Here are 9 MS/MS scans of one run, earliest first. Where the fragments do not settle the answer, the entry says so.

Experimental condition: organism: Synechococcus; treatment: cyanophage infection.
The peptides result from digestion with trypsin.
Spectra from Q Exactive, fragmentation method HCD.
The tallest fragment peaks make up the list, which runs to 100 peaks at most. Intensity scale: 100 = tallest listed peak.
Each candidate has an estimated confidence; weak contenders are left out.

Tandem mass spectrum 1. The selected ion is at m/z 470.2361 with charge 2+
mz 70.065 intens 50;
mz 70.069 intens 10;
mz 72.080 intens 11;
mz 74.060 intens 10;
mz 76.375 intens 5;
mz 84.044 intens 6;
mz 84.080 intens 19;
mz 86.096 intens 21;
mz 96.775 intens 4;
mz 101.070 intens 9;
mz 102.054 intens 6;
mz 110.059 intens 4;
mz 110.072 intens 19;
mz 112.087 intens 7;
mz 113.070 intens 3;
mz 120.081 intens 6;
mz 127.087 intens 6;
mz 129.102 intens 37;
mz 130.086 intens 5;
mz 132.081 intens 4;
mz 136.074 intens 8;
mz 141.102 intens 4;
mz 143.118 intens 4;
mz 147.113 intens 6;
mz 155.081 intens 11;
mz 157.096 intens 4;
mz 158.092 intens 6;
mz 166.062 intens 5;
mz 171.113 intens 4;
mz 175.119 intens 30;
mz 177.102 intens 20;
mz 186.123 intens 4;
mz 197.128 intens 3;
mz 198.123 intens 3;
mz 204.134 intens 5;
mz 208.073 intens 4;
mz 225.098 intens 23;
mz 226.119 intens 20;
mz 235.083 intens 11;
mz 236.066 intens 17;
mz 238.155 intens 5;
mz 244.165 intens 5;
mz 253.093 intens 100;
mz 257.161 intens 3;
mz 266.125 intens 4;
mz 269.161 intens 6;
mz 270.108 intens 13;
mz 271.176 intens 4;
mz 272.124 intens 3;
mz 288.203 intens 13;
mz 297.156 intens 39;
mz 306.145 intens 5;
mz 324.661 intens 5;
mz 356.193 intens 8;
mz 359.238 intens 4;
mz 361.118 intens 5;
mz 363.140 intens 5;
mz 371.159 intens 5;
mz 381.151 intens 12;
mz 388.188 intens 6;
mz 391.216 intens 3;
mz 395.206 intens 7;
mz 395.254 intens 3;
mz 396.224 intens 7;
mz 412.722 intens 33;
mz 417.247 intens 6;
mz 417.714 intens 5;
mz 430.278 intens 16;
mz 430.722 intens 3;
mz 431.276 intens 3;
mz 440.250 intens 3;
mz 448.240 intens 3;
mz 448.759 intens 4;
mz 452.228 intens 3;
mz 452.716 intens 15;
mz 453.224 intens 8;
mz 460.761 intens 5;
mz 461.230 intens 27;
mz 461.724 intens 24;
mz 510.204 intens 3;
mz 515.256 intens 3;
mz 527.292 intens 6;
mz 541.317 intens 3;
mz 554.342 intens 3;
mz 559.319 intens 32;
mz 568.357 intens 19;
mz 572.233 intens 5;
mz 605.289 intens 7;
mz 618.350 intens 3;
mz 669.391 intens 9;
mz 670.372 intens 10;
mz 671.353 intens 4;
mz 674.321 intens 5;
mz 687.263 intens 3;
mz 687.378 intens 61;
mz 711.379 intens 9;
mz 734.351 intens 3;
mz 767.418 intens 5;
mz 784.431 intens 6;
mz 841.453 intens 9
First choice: unidentified

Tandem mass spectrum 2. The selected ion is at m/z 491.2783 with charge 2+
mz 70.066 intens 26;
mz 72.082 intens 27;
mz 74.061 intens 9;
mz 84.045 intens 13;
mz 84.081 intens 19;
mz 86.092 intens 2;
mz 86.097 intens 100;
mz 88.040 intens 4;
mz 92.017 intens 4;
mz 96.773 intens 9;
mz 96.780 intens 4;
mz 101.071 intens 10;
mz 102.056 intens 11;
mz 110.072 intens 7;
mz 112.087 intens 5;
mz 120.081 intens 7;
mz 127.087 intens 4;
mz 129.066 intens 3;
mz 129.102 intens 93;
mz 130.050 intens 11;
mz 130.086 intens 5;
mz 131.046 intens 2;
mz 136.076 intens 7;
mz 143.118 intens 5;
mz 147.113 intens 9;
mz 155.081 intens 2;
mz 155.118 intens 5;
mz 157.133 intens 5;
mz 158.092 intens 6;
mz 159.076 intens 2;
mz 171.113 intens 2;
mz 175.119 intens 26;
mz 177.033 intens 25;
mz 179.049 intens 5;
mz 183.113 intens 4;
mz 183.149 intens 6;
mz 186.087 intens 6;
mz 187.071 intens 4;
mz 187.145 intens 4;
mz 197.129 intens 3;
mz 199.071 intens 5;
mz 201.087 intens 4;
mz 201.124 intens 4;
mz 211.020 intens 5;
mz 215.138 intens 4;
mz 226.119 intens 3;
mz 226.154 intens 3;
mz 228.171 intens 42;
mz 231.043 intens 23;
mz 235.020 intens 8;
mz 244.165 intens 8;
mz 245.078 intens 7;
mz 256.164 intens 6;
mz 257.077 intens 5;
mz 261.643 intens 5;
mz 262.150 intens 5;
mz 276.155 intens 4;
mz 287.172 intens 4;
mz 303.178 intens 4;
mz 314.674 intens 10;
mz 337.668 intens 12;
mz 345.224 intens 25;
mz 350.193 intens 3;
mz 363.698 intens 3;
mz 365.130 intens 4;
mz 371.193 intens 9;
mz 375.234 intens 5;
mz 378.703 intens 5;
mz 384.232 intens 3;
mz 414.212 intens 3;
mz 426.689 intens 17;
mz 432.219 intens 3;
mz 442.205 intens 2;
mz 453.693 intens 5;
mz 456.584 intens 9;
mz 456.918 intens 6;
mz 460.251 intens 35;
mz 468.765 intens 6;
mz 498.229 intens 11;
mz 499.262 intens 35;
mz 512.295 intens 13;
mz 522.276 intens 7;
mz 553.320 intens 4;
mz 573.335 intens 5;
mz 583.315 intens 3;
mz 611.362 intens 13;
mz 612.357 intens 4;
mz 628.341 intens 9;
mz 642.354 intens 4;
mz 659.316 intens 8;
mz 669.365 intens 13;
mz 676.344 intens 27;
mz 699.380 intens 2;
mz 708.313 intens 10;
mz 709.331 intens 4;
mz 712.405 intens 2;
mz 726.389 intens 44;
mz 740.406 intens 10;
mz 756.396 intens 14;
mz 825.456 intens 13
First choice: (+57.02)-VVDVHISR
How sure: fairly high, 85%
Chemical formula: C42H72N14O13; Mass error: +1.7 ppm; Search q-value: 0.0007
What each peak is: 72.08 immonium V, 86.10 immonium L/I, 88.04 immonium D, 110.07 immonium H, 112.09 immonium R-NH3, 129.10 a1, 158.09 y1-NH3, 175.12 y1, 228.17 a2, 256.16 b2, 262.15 y2, 363.70 y6²⁺, 371.19 b3, 375.23 y3, 512.30 y4, 611.36 y5, 726.39 y6, 825.46 y7

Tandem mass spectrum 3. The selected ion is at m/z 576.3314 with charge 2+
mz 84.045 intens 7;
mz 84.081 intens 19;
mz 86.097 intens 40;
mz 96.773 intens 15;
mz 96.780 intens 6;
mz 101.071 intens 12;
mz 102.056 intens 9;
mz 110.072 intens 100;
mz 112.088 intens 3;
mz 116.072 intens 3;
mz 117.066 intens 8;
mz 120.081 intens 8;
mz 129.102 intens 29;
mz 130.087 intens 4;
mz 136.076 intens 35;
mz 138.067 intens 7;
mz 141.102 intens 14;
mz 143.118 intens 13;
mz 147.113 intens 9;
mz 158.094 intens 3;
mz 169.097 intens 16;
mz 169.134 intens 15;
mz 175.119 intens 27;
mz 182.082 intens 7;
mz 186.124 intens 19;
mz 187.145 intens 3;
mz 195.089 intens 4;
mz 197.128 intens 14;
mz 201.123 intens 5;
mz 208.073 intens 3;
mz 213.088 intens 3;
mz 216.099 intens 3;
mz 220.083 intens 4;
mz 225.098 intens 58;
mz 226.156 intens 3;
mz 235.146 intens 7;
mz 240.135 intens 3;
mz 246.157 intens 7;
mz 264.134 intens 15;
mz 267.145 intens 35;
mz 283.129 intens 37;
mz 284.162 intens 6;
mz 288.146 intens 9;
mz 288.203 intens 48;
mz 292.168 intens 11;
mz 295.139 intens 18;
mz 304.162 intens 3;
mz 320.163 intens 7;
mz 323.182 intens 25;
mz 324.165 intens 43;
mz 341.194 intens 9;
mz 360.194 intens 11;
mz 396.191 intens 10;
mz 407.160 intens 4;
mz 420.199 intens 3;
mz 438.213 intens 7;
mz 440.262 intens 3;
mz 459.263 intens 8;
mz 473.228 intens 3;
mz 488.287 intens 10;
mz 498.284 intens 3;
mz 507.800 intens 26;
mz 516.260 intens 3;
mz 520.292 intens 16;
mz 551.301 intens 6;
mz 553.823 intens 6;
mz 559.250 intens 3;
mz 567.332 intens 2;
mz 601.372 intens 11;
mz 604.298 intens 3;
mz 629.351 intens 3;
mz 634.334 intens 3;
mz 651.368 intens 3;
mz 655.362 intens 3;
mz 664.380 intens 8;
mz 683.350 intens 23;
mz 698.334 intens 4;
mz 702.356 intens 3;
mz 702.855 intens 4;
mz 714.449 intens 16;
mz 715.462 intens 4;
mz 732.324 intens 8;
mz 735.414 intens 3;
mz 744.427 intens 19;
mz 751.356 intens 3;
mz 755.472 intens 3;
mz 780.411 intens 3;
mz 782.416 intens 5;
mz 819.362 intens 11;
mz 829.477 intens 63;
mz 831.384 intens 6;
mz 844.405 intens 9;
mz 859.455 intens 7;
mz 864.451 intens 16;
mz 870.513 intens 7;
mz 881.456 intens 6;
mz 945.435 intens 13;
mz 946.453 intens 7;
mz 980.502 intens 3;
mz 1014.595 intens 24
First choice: HK(+57.02)DLIAEIR
How sure: medium, 75%
What each peak is: 84.05 immonium E-H2O, 86.10 immonium L/I, 102.06 immonium E, 110.07 immonium H, 112.09 immonium R-NH3, 158.09 y1-NH3, 175.12 y1, 267.15 b4-H2O²⁺, 288.20 y2, 323.18 b2, 420.20 b3-H2O, 438.21 b3, 488.29 y4, 507.80 y8²⁺, 551.30 b4, 567.33 parent-H2O²⁺, 601.37 y5, 664.38 b5, 714.45 y6, 735.41 b6, 829.48 y7, 864.45 b7, 1014.60 y8

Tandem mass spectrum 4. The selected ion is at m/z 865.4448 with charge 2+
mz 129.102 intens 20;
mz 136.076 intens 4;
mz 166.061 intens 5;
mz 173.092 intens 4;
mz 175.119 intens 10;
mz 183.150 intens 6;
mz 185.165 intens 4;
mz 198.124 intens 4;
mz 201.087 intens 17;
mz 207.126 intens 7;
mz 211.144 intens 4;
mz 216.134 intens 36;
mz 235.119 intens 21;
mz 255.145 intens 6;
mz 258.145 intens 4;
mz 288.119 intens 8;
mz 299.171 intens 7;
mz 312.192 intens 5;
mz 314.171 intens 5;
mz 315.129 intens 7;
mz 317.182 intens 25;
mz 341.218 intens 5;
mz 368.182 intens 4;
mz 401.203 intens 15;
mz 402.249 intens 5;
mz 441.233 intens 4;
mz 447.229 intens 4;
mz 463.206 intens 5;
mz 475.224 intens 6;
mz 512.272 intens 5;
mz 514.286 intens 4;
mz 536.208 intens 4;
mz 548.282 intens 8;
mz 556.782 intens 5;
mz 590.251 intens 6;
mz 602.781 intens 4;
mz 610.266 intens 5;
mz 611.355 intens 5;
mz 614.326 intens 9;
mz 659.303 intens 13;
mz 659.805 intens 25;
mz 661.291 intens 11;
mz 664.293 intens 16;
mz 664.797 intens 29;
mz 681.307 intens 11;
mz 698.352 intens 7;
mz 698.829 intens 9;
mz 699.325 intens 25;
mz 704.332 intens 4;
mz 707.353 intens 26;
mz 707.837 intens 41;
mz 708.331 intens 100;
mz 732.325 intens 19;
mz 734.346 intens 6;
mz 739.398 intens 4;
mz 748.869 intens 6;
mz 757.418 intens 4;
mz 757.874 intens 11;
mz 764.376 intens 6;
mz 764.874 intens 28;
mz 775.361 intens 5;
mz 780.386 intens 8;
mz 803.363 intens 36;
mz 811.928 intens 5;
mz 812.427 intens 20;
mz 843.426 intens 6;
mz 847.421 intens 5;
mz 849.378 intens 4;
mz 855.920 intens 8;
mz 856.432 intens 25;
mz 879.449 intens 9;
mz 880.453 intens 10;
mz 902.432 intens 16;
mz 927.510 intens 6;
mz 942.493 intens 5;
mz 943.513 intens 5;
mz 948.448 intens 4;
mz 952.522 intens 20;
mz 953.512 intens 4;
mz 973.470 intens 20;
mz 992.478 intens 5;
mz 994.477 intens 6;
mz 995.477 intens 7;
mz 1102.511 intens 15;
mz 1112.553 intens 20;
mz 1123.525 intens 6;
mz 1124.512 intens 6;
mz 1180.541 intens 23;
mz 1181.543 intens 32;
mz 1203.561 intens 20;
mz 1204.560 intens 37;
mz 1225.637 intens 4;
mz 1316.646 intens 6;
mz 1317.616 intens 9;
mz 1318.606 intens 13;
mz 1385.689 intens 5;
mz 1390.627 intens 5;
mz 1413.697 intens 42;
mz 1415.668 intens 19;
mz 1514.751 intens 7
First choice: SKTPLTEAVAAADS(+27.99)QGR
How sure: fairly high, 85%
Chemical formula: C71H120N22O28; Mass error: +6.2 ppm; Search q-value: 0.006
What each peak is: 175.12 y1, 198.12 b2-H2O, 216.13 b2, 299.17 b3-H2O, 312.19 internal TPL, 317.18 b3, 401.20 internal TEAV, 441.23 internal PLTE, 475.22 y4, 512.27 internal PLTEA, 590.25 y5, 661.29 y6, 698.35 y14-H2O²⁺, 707.35 y14²⁺, 732.33 y7, 739.40 b7-H2O, 748.87 y15-H2O²⁺, 757.87 y15²⁺, 803.36 y8, 856.43 parent-H2O²⁺, 902.43 y9, 927.51 b9, 973.47 y10, 1102.51 y11, 1203.56 y12, 1316.65 y13, 1413.70 y14, 1514.75 y15

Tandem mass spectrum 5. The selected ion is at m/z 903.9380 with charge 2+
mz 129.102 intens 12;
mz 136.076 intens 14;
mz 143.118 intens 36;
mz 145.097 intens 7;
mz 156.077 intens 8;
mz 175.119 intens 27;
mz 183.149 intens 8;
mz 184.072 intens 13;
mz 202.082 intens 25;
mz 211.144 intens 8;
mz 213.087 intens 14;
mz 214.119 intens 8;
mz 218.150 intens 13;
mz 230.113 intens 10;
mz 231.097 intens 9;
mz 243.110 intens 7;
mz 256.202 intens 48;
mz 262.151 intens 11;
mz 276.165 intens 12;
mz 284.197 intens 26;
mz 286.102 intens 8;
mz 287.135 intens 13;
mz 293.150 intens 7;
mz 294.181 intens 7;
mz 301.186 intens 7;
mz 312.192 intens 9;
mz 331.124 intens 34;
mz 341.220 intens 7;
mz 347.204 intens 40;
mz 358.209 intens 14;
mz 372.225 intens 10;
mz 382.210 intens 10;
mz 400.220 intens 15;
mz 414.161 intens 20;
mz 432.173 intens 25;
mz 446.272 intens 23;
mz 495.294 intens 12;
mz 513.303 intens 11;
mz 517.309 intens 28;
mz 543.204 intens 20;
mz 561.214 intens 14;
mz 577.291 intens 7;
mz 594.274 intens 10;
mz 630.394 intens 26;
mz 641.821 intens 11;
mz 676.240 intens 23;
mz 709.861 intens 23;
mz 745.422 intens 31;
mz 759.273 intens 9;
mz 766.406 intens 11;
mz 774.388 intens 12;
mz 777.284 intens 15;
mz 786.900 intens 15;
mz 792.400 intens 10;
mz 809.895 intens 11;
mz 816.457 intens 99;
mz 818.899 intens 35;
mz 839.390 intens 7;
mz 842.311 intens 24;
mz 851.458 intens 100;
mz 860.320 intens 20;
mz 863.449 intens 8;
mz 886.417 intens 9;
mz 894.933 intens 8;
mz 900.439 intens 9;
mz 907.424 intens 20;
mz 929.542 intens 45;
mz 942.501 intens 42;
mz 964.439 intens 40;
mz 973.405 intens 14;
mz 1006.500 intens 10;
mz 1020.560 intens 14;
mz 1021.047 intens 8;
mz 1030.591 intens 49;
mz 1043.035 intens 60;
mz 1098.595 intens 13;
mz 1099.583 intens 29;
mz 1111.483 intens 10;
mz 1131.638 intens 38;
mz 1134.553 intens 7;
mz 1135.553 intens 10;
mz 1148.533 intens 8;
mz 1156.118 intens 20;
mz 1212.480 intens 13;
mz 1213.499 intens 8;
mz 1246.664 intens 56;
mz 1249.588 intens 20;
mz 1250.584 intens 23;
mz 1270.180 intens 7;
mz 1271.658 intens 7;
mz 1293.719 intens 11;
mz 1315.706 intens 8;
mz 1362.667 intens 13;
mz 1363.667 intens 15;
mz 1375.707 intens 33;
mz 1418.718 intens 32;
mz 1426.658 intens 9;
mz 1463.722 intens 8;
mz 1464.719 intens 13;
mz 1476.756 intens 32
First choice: (+57.02)-SGETEDTTIADLAVATR
How sure: medium, 70%
What each peak is: 175.12 y1, 184.07 b2-H2O, 202.08 b2, 213.09 internal ET-H2O, 231.10 internal ET, 276.17 y2, 284.20 internal LAV, 331.12 b3, 347.20 y3, 400.22 y8-NH3²⁺, 414.16 b4-H2O, 432.17 b4, 446.27 y4, 517.31 y5, 543.20 b5-H2O, 561.21 b5, 630.39 y6, 676.24 b6, 745.42 y7, 759.27 b7-H2O, 777.28 b7, 816.46 y8, 860.32 b8-H2O, 894.93 parent-H2O²⁺, 929.54 y9, 973.41 b9-H2O, 1030.59 y10, 1131.64 y11, 1246.66 y12, 1375.71 y13, 1476.76 y14

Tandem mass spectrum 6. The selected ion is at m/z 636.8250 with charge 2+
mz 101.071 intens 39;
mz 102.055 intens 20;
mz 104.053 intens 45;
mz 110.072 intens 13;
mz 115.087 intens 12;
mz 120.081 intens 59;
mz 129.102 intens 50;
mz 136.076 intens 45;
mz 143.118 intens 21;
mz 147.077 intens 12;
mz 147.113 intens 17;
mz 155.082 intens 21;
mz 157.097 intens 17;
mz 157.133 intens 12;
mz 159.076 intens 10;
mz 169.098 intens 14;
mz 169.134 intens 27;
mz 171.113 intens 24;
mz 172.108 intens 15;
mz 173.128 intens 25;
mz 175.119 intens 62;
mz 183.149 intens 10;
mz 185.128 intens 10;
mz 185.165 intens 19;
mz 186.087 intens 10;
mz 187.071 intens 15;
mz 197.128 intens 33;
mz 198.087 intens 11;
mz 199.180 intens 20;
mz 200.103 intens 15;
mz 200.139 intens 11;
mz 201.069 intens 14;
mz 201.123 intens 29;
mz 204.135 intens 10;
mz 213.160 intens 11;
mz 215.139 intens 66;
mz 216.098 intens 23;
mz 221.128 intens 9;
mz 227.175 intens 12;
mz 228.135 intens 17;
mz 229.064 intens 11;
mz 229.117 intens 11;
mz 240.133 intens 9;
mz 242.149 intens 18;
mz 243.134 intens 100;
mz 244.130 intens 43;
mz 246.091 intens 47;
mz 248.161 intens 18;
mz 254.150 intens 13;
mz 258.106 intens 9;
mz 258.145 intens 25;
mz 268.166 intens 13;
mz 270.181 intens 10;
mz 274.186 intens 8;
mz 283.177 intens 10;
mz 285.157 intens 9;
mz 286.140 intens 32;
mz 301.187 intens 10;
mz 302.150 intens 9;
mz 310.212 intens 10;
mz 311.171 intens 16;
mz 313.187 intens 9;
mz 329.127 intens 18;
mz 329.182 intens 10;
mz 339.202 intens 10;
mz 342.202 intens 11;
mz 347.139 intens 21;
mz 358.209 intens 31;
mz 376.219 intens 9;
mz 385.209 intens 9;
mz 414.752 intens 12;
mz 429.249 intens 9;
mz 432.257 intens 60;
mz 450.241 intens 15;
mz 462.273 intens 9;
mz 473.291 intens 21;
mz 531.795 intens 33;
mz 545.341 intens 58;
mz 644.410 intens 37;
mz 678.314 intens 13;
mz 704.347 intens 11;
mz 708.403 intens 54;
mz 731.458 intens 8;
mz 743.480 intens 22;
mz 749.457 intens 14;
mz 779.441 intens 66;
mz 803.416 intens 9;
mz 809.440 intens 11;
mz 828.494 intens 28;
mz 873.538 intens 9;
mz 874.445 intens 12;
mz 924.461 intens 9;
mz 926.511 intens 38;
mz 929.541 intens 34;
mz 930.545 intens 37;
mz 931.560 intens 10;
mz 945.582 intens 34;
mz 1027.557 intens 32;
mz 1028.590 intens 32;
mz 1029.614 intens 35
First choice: not identified

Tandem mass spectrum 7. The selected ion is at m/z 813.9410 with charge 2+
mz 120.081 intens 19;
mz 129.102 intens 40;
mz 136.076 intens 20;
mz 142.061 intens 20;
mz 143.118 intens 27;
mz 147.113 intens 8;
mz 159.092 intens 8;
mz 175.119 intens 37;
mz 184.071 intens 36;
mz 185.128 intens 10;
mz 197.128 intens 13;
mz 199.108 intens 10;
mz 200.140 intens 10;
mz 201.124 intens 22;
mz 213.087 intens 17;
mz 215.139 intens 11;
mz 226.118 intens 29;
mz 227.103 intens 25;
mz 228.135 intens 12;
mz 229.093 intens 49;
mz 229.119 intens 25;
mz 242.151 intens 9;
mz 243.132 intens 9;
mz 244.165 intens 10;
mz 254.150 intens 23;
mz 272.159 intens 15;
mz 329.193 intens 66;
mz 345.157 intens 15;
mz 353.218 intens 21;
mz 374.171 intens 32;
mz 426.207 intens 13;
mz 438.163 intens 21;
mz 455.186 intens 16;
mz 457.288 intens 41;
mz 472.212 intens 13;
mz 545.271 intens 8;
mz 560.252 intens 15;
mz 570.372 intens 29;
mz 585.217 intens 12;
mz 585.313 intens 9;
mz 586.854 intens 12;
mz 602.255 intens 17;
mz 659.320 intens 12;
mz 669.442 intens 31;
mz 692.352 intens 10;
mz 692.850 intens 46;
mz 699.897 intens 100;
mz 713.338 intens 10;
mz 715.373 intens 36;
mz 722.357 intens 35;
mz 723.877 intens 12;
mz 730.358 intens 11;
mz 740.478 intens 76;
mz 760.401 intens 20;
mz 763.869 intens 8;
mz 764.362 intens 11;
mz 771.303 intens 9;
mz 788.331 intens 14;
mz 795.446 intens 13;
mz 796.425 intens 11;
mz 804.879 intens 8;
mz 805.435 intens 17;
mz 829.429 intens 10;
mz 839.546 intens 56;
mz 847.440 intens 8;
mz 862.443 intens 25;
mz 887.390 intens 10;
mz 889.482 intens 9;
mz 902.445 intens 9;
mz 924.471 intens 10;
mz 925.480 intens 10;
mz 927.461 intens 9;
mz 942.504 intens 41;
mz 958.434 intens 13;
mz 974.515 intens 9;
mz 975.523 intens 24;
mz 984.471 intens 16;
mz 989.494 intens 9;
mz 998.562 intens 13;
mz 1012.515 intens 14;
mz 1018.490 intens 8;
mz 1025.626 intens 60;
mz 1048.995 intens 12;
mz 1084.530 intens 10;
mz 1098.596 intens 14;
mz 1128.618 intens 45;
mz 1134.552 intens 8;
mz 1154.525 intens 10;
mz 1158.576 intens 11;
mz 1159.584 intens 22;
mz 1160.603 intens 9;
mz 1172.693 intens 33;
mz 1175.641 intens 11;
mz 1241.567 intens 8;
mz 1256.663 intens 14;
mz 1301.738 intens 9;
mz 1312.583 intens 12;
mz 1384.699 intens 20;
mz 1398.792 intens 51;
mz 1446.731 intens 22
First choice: (+57.02)-GNPEFWVAVIKPGR
How sure: medium, 70%
What each peak is: 120.08 immonium F, 159.09 immonium W, 175.12 y1, 229.09 b2, 329.19 y3, 374.17 internal PEF, 438.16 b4-NH3, 455.19 b4, 457.29 y4, 560.25 internal PEFW, 570.37 y5, 586.85 y10²⁺, 602.26 b5, 659.32 internal PEFWV, 669.44 y6, 699.90 y12²⁺, 730.36 internal PEFWVA, 740.48 y7, 771.30 b6-NH3, 788.33 b6, 805.44 parent-NH3²⁺, 839.55 y8, 958.43 b8, 1025.63 y9, 1172.69 y10, 1301.74 y11, 1398.79 y12

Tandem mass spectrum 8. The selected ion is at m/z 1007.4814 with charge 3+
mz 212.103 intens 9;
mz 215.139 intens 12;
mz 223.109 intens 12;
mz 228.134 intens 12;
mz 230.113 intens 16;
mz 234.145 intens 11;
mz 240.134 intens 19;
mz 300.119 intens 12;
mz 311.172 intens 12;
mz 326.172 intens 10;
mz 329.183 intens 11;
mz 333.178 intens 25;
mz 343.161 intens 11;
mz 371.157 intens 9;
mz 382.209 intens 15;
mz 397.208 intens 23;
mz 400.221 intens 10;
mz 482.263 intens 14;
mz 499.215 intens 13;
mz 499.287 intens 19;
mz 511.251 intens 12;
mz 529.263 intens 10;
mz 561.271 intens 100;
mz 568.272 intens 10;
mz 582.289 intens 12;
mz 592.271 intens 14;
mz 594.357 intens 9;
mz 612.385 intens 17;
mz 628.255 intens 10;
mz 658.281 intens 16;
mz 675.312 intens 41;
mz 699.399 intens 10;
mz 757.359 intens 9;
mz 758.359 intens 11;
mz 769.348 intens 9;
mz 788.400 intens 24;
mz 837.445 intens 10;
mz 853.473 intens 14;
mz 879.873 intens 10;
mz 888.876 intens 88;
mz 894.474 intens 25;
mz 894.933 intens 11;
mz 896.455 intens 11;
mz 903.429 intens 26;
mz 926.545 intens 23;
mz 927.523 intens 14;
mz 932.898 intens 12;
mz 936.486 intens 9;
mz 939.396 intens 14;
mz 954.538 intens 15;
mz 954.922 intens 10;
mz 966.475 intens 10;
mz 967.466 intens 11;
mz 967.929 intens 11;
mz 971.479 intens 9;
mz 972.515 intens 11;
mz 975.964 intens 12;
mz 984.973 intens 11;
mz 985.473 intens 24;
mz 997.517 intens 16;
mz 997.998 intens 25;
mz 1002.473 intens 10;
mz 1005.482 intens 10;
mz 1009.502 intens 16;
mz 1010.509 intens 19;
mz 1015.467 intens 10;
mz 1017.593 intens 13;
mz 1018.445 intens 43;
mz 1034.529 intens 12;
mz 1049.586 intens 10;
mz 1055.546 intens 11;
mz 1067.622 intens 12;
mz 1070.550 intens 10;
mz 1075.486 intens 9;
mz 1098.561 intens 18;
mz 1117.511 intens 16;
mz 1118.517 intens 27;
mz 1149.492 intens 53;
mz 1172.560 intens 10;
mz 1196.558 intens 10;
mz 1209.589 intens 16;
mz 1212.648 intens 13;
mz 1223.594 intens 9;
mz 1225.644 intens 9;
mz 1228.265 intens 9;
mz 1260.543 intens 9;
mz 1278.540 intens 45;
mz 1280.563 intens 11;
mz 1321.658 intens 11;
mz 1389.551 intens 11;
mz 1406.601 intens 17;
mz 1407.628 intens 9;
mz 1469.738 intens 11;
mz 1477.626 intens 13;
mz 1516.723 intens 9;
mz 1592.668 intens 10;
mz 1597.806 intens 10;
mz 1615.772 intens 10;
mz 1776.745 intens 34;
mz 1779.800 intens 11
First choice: GLTQVLSTATLGTPSDAQEMDDLNPSTEK at M+1
How sure: fairly high, 90%
Chemical formula: C125H207N33O51S; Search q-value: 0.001
What each peak is: 300.12 internal PSD, 343.16 internal DLN, 382.21 b4-H2O, 400.22 b4, 482.26 b5-NH3, 499.29 b5, 594.36 b6-H2O, 628.26 internal PSDAQE, 675.31 y6, 699.40 b7, 788.40 y7, 853.47 b9-H2O, 879.87 y16-H2O²⁺, 888.88 y16²⁺, 903.43 y8, 939.40 y17²⁺, 954.54 b10-H2O, 967.93 y18²⁺, 972.52 b10, 1015.47 y19-H2O²⁺, 1018.45 y9, 1067.62 b11-H2O, 1149.49 y10, 1225.64 b13-H2O, 1260.54 y11-H2O, 1278.54 y11, 1389.55 y12-NH3, 1406.60 y12, 1477.63 y13, 1592.67 y14, 1776.75 y16

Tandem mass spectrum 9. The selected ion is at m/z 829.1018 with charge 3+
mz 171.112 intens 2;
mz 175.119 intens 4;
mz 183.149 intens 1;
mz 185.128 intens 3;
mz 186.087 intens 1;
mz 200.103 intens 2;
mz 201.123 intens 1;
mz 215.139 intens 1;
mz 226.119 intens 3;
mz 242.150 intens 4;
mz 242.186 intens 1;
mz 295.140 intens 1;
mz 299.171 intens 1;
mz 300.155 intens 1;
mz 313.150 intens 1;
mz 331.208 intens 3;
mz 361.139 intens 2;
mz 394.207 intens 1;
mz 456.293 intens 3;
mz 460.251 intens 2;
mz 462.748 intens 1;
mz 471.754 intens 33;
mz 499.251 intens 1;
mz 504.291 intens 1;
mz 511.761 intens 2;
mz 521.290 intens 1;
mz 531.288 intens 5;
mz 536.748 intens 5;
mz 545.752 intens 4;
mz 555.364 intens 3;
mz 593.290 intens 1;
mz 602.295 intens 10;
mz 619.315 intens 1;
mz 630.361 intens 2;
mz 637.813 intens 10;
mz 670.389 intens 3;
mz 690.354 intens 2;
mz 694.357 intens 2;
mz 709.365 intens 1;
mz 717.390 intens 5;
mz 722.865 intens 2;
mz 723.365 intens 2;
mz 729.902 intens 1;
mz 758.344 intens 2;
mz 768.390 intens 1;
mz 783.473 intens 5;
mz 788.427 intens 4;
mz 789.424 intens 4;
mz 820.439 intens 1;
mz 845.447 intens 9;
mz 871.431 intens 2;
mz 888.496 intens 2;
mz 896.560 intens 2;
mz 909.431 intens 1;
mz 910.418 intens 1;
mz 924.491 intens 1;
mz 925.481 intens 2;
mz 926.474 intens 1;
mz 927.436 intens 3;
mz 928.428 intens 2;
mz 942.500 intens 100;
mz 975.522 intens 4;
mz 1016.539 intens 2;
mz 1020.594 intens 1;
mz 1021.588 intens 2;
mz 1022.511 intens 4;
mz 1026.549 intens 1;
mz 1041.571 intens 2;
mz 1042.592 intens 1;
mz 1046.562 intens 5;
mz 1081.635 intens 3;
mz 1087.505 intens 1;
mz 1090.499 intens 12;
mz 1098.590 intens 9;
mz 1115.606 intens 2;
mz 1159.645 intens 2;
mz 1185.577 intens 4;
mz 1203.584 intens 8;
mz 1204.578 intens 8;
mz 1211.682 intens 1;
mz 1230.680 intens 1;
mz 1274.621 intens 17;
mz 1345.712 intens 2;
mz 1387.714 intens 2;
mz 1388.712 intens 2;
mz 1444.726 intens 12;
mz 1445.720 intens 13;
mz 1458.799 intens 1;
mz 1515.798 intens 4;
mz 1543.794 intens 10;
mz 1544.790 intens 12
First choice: C(+57.02)LN(-17.03)GLRETYLALGVPGASVAEGVR
How sure: medium, 65%
What each peak is: 171.11 internal GL, 175.12 y1, 185.13 internal LA, 226.12 internal PGA, 242.15 internal ALG, 300.16 internal VAE, 313.15 internal PGAS, 331.21 y3, 460.25 y4, 462.75 y10-H2O²⁺, 471.75 y10²⁺, 521.29 y11²⁺, 531.29 y5, 536.75 b9-H2O²⁺, 545.75 b9²⁺, 593.29 b10-H2O²⁺, 602.30 b10²⁺, 630.36 y6, 637.81 b11²⁺, 694.36 b12²⁺, 717.39 y7, 722.87 b13²⁺, 723.37 b13²⁺ isotope, 788.43 y8, 845.45 y9, 909.43 b8-H2O, 924.49 y10-H2O, 925.48 y10-NH3, 927.44 b8, 942.50 y10, 1041.57 y11, 1090.50 b9, 1098.59 y12, 1185.58 b10-H2O, 1203.58 b10, 1204.58 b10 isotope, 1211.68 y13, 1274.62 b11, 1387.71 b12, 1388.71 b12 isotope, 1444.73 b13, 1445.72 b13 isotope, 1515.80 a14, 1543.79 b14, 1544.79 b14 isotope